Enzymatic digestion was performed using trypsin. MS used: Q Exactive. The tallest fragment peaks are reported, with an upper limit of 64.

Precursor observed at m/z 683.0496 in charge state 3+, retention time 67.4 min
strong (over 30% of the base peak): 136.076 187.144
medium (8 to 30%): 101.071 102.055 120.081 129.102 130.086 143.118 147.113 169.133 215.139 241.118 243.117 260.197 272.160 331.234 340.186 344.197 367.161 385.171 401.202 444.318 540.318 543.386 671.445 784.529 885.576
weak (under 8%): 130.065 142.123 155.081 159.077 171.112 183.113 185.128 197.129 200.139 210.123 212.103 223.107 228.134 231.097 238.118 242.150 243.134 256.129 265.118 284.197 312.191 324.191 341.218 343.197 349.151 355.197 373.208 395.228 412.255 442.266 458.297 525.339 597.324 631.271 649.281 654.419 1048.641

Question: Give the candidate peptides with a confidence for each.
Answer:
1. TITGLEPGTEYTIQVIAIK	0.99

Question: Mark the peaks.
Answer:
147.113: y1 +K
260.197: y2 +I
331.234: y3 +A
444.318: y4 +I
543.386: y5 +V
671.445: y6 +Q
784.529: y7 +I
885.576: y8 +T
1048.641: y9 +Y
215.139: b2 +TI
373.208: b4 +TG
129.102: y1-H2O
130.086: y1-NH3
654.419: y6-NH3
197.129: b2-H2O
355.197: b4-H2O
597.324: b6-H2O
187.144: a2
143.118: GL-CO internal
155.081: PG internal
159.077: TG internal
171.112: GL internal
185.128: IA internal
200.139: QV-CO internal
228.134: QV internal
231.097: TE internal
238.118: PGT-H2O internal
242.150: IQ internal
243.134: LE internal
256.129: PGT internal
265.118: YT internal
272.160: ITG internal
284.197: VIA internal
340.186: LEP internal
341.218: IQV internal
343.197: TIQ internal
385.171: EPGT internal
401.202: TGLE internal
412.255: QVIA internal
442.266: TIQV internal
649.281: PGTEYT internal
101.071: imm. Q
102.055: imm. E
136.076: imm. Y

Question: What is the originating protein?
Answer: Fibronectin (FN1, Q28377), residues 2050 to 2068.

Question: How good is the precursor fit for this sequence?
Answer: The calculated m/z comes out at 683.0489, for an error of +1.0 ppm.

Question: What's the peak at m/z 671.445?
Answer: The peak at m/z 671.445 is assigned to y6, which represents the last 6 residues (QVIAIK), charge 1+.